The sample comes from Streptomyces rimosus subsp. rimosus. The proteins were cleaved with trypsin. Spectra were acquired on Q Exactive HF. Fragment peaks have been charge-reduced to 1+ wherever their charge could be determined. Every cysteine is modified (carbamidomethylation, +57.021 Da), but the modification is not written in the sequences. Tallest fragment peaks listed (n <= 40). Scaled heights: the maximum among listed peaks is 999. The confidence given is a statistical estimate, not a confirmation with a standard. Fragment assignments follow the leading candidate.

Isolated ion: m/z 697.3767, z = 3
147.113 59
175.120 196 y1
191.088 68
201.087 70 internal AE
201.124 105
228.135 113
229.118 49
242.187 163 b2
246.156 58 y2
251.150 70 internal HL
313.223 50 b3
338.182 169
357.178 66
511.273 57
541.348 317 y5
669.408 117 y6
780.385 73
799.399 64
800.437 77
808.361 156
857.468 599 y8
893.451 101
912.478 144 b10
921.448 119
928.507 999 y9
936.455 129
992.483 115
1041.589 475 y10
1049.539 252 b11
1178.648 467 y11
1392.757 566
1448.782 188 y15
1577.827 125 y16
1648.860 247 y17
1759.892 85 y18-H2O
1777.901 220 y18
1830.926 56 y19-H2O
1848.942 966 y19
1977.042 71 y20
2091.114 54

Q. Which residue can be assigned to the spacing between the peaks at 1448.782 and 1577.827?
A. The residue matching the gap of 129.045 is glutamate (E), residue mass 129.043.

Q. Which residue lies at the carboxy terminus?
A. Arginine (R).

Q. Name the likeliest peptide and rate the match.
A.
1. LKAEAEGGGVHLAGMQPVVAR (very high, 99%)